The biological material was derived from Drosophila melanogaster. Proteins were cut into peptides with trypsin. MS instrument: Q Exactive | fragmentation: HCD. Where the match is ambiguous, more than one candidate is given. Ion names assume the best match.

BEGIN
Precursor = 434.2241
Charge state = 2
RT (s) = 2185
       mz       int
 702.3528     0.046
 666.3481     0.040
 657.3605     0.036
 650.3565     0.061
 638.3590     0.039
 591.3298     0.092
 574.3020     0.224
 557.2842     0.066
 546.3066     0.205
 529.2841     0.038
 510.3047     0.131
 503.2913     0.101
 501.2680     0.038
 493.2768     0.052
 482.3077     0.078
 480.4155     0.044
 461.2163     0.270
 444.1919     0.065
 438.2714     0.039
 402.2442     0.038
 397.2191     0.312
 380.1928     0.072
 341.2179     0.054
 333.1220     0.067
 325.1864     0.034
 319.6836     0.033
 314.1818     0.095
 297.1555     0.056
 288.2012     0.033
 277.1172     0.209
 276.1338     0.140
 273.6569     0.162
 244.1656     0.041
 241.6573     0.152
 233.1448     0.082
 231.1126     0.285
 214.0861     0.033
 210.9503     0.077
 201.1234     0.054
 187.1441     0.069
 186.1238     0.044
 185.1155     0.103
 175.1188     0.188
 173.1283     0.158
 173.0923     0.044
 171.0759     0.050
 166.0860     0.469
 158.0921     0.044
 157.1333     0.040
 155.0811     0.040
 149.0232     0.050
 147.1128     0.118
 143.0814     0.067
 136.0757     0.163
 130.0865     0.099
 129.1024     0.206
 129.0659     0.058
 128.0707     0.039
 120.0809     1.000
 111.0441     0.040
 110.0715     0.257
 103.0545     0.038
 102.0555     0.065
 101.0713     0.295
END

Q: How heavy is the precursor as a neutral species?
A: With 1.00728 as the proton mass, (m/z − 1.00728) × 2 = 866.434 Da.

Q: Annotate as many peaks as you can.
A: 166.0860 y1+, 186.1238 b2+, 314.1818 b3+, 461.2163 b4+, 231.1126 b4++, 574.3020 b5+, 702.3528 b6+, 276.1338 y2-H2O+, 277.1172 y2-NH3+, 297.1555 b3-NH3+, 397.2191 b4-CH4SO+, 444.1919 b4-NH3+, 510.3047 b5-CH4SO+, 638.3590 b6-CH4SO+, 546.3066 a5+, 333.1220 int. GQM[Oxidation], 101.0713 imm Q, 120.0809 imm F

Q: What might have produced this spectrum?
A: KGQM[Oxidation]IQF
P(correct): 0.99

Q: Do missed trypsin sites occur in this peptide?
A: 1 skipped, after K1.